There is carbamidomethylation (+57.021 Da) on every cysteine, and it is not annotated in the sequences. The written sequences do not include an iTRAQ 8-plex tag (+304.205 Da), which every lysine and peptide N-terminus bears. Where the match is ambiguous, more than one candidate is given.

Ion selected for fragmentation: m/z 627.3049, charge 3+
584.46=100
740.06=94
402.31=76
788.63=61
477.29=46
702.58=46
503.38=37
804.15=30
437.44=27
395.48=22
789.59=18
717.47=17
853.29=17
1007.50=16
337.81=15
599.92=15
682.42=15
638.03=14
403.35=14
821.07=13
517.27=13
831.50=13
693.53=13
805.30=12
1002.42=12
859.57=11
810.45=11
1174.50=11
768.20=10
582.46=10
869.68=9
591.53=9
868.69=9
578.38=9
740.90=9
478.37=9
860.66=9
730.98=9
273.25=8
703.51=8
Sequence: GDEAQSDRAEDGAVR
Match probability: 99%
Mods: only the fixed ones
Elemental formula: C67[13C]7H122N25[15N]O31
Calculated monoisotopic mass: 1878.8975 Da
Precursor error: -2.4 ppm
Intensity explained: 53%
Bond coverage: 8 of 14
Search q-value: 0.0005
Protein match: 55 kDa erythrocyte membrane protein (Mpp1, Q6F6B2)
Order not fixed by the main ion series: G1-D2, A4-D7, A9-E10, G12-A13
Peak identities: b11++ (740.06); y4+ (402.31); b2+ (477.29); y13++ (702.58); b13++ (804.15); y8++ (437.44); y7+ (717.47); b14++ (853.29); b7+ (1007.50); b10++ (682.42); y12++ (638.03); y4+ isotope (403.35); y5+ (517.27); y13-H2O++ (693.53); b8++ (582.46); a3+ (578.38); b2+ isotope (478.37); b11-H2O++ (730.98)

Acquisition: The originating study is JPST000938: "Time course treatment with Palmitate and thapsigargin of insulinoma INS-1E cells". Organism: Rattus rattus. Sample conditions: material: INS-1E insulinoma cells; strain: INS-1E. Digestion of the proteins employed trypsin. The mass spectrometer used was LTQ Orbitrap Velos, with CID as the fragmentation method. The fragment scans are low resolution (about ±0.5 m/z).